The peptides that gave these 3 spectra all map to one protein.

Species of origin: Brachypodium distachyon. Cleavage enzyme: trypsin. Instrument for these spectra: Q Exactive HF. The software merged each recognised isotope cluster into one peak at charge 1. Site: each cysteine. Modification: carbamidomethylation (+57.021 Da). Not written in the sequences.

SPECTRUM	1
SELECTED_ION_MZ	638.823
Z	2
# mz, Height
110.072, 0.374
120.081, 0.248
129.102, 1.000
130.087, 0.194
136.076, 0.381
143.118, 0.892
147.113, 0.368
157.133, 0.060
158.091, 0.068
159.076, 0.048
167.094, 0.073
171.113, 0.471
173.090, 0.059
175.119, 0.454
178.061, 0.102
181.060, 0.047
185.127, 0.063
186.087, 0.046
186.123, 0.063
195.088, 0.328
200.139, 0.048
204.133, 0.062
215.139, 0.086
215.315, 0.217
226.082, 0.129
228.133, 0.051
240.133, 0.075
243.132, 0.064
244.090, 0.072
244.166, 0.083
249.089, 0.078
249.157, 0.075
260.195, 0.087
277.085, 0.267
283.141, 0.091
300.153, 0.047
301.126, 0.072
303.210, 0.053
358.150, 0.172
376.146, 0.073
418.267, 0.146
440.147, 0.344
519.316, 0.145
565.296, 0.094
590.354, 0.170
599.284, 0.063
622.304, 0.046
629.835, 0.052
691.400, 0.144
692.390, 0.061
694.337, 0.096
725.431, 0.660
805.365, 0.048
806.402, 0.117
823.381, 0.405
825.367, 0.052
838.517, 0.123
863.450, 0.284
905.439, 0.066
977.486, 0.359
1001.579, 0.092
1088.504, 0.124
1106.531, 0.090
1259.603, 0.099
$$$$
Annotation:
147.113,y1
260.195,y2
418.267,y4
519.316,y5
590.354,y6
691.400,y7
863.450,y9
977.486,y10
1106.531,y11
171.113,b2
300.153,b3
129.102,y1-H2O
130.087,y1-NH3
1088.504,y11-H2O
143.118,a2
Interpretation: GLQ(+0.98)NGDTATSAIK
How sure: high
Competing matches: none close

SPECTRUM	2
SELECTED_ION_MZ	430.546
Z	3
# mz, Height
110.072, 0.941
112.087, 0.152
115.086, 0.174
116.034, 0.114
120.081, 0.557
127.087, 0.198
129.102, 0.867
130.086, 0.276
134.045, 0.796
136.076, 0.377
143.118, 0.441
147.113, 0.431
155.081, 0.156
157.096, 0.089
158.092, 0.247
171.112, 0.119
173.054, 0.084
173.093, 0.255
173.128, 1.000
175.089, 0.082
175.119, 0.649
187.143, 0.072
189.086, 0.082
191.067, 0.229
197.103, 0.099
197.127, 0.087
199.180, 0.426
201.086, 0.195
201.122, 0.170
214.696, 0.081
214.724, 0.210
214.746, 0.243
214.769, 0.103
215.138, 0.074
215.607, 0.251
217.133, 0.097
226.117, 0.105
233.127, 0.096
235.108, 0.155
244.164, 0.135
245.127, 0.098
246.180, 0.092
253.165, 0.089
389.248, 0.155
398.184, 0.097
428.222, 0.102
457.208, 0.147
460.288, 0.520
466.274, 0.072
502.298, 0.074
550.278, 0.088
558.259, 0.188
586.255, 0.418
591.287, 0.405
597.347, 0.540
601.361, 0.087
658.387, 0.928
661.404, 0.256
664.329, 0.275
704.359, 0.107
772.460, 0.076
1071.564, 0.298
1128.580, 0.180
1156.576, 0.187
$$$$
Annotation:
134.045,y1
191.067,y2
591.287,y5
704.359,y6
457.208,b4
586.255,b5
428.222,b7++
550.278,b9++
1156.576,b10
116.034,y1-H2O
173.054,y2-H2O
197.103,b2-NH3
558.259,a5
1128.580,a10
112.087,immonium R-NH3
120.081,immonium F
Interpretation: GRENEIRPFGD
How sure: high
Competing matches: none close

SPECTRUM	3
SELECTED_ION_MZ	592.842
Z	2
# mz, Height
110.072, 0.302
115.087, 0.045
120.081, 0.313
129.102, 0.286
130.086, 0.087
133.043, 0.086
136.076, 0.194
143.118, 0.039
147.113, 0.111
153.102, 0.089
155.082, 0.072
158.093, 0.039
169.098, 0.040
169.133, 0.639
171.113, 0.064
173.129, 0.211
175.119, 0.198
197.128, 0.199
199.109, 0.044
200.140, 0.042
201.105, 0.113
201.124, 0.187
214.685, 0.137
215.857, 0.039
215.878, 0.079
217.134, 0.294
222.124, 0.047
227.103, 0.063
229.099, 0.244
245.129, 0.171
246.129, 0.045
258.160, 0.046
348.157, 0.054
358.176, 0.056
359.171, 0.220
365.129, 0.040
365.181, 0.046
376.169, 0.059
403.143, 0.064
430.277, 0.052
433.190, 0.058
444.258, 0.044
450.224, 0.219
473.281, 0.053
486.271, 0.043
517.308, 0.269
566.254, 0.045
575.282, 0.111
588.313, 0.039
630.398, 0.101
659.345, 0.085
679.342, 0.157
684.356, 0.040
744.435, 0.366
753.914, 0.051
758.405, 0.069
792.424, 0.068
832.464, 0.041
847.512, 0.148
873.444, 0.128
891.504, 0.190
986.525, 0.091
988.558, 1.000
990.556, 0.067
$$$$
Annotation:
175.119,y1
430.277,y4
517.308,y5
630.398,y6
744.435,y7
891.504,y8
988.558,y9
197.128,b2
158.093,y1-NH3
486.271,y9-NH3++
169.133,a2
359.171,internal PFN
120.081,immonium F
Interpretation: PVPFNLSVVGR
How sure: high
Competing matches: none close

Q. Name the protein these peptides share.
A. glutamate synthase (ferredoxin) (LOC100827937, I1GRK9).